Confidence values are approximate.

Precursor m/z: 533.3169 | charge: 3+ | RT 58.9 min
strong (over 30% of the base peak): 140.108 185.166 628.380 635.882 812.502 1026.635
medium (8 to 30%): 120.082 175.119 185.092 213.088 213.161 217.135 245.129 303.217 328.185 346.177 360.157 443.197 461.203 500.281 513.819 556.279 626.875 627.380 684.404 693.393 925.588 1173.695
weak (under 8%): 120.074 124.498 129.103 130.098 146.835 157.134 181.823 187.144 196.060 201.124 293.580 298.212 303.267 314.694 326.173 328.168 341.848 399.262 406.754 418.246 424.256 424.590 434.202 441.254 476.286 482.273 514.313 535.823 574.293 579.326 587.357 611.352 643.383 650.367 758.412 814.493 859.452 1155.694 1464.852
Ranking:
  VLDPFTIK[Propionyl]PLDRK 0.90
Modifications: propionylation on K8
Calculated mass: 1596.9239 Da
Mass error: +3.1 ppm
Explained intensity: 77%
Protein's organism: Homo sapiens
Assignments:
imm. F	120.08
y1-18	129.10
DP-28 internal	185.09
a2	185.17
DP internal	213.09
b2	213.16
PF-28 internal	217.14
PF internal	245.13
IK[Propionyl] internal	298.21
y2	303.22
y5^2	314.69
LDP internal	326.17
PFT-18 internal	328.17
b3	328.19
PFT internal	346.18
DPF internal	360.16
TIK[Propionyl] internal	399.26
y6^2	406.75
y3	418.25
y10^3	424.26
y10^3 isotope	424.59
DPFT internal	461.20
PLDR internal	482.27
y8^2	513.82
y9^2	587.36
y5-17	611.35
y10-18^2	626.88
y10-18^2 isotope	627.38
y5	628.38
y10^2	635.88
PFTIK[Propionyl] internal	643.38
y11^2	693.39
y6	812.50
y7	925.59
y8	1026.64
y9-18	1155.69
y9	1173.70

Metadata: Organism: Homo sapiens. Sample details: strain: U2OS; material: cells (histone gel bands from total extract). For digestion, trypsin was used. Note that the data were acquired on Q Exactive HF with HCD fragmentation.